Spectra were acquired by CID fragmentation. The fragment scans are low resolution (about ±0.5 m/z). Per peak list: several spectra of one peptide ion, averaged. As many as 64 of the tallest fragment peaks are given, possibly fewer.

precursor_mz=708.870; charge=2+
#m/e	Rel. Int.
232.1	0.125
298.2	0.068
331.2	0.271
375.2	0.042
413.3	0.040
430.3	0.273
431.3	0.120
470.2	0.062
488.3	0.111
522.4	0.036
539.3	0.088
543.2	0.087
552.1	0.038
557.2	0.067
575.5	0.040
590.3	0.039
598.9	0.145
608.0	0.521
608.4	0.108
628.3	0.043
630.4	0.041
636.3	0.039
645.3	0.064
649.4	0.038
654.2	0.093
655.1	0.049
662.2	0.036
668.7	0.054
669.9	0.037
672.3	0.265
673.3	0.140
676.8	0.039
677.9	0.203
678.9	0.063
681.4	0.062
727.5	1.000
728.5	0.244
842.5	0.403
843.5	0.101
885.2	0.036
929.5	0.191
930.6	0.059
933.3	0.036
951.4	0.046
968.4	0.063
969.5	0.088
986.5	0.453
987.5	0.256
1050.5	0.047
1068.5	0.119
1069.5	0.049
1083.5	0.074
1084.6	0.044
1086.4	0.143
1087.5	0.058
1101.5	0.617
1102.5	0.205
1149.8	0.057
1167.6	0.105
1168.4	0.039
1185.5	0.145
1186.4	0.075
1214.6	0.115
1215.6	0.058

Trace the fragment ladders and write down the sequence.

The neutral mass of the precursor (m/z 708.870, 2+) is 1415.725 Da.

In the y series, reading runs from the C-terminus and begins at water plus a proton (19.018):
y2 232.1: +213.1 = a mass that would fit G + R, or N + V
y3 331.2: +99.1 = V
y4 430.3: +99.1 = V
y6 630.4: +200.1 = a mass that would fit A + E, or C + P, or L/I + S, or T + V
y7 727.5: +97.1 = P
y8 842.5: +115.0 = D
y9 929.5: +87.0 = S
y10 986.5: +57.0 = G
y11 1101.5: +115.0 = D
y12 1214.6: +113.1 = L/I
Difference between MH+ and the last y ion: 202.1 = a mass that would fit A + M, or C + V, or D + S, or T + T

In the b series, reading runs from the N-terminus and begins at a proton (1.007):
b(n) 488.3: +487.3 = a stretch of undetermined residues
b(n) 987.5: +499.2 = a stretch of undetermined residues
b(n) 1086.4: +98.9 = V
b(n) 1185.5: +99.1 = V
Remainder from the last b ion to MH+ minus water: 213.2 = a mass that would fit G + R, or N + V

The steps fix <gap 202.1>LDGSDP<gap 200.1>VV<gap 213.1>, where a mass stands for residues that they leave open. Leu and Ile weigh the same, so both are written L.

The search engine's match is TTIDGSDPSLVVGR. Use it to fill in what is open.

Gap 202.1 -> TT (202.095)
Gap 200.1 -> SL (200.116)
Gap 213.1 -> GR (213.123)
Its calculated mass is 1415.726 Da, and the precursor gives 1415.725.

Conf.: very strong, 99%
Ions assigned: y2 = 232.1; b3-H2O = 298.2; y3 = 331.2; y4 = 430.3; b5-H2O = 470.2; b5 = 488.3; b6-H2O = 557.2; y12-H2O(2+) = 598.9; y12(2+) = 608.0; y6 = 630.4; b7-H2O = 672.3; b7-H2O+i = 673.3; y7 = 727.5; y7+i = 728.5; y8 = 842.5; y8+i = 843.5; y9 = 929.5; y9+i = 930.6; y10-NH3 or b10-H2O = 969.5; y10 = 986.5; b10 = 987.5; b11-H2O = 1068.5; y11-H2O = 1083.5; b11 = 1086.4; b11+i = 1087.5; y11 = 1101.5; y11+i = 1102.5; b12-H2O = 1167.6; b12-H2O+i = 1168.4; b12 = 1185.5; b12+i = 1186.4; y12 = 1214.6; y12+i = 1215.6